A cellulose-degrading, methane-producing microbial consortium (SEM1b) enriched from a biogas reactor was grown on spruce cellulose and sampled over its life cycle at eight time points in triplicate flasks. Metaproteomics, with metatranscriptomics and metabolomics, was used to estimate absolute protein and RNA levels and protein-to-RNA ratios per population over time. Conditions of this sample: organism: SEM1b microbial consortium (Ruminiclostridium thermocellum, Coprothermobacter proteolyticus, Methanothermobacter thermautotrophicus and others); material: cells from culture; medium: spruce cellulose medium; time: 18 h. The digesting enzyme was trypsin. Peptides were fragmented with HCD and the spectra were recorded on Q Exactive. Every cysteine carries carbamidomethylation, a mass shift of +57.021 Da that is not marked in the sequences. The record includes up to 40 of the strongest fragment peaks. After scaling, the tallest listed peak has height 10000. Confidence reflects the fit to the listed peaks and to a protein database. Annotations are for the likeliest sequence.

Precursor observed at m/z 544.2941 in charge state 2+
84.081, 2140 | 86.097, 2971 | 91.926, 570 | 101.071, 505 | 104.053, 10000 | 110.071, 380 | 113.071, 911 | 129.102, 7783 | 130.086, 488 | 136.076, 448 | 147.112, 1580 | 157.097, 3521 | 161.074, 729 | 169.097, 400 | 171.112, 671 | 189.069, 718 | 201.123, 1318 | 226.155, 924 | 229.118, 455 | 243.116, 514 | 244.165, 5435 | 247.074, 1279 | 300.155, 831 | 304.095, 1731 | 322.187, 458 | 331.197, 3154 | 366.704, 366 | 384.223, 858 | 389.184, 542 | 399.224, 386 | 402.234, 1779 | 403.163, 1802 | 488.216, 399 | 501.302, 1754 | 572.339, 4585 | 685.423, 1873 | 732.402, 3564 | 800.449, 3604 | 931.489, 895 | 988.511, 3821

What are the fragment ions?
147.112 -> y1 | 244.165 -> y2 | 331.197 -> y3 | 402.234 -> y4 | 501.302 -> y5 | 572.339 -> y6 | 685.423 -> y7 | 800.449 -> y8 | 931.489 -> y9 | 988.511 -> y10 | 157.097 -> b2 | 403.163 -> b4 | 130.086 -> y1-NH3 | 226.155 -> y2-H2O | 384.223 -> y4-H2O | 129.102 -> a2 | 161.074 -> int(GM-CO) | 171.112 -> int(AV) | 189.069 -> int(GM) | 201.123 -> int(DI-CO) | 229.118 -> int(DI) | 247.074 -> int(MD) | 300.155 -> int(DIA) | 304.095 -> int(GMD) | 399.224 -> int(DIAV) | 84.081 -> imm(K-NH3) | 86.097 -> imm(L/I) | 104.053 -> imm(M)

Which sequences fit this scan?
VGMDIAVASPK (prob. 99%)

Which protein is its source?
Ornithine carbamoyltransferase (Cthe_1869, A3DGL1, Acetivibrio thermocellus), residues 172 to 182.

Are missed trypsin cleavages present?
Zero.

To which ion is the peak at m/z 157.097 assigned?
The signal at m/z 157.097 corresponds to b2, namely the first 2 residues (VG), charge 1+.

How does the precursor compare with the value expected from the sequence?
The error is -0.6 ppm relative to the theoretical m/z of 544.2944.